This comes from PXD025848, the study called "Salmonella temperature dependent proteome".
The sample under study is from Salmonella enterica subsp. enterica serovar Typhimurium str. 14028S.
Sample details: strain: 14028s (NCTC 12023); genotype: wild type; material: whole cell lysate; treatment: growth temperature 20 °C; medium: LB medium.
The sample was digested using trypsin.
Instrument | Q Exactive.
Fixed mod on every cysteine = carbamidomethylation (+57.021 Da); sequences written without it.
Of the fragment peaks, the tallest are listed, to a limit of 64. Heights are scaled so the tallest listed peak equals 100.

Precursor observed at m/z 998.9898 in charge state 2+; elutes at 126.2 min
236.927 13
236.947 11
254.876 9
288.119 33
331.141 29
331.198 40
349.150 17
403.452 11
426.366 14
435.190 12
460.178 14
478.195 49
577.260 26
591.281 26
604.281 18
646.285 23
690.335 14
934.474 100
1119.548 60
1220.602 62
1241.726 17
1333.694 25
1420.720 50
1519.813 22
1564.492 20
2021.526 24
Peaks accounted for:
mz,ion
331.198,y(3)
591.281,y(5)
934.474,y(8)
1119.548,y(10)
1220.602,y(11)
1333.694,y(12)
1420.720,y(13)
349.150,b(3)
478.195,b(4)
577.260,b(5)
331.141,b(3)-H2O
460.178,b(4)-H2O
646.285,b(6)-H2O
288.119,TGE internal
604.281,PFVME internal
Potential peptides:
#1 (carb)-FTGEVSLTGQPFVMEPSK (high)
Modifications: carbamylation on the N-terminus
Molecular formula: C89H137N21O29S
Explained intensity: 77%
Bonds covered: 9 of 17
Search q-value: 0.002
Order not fixed by the main ion series: F1-G3, G9-Q10, P11-V13, M14-E15, P16-K18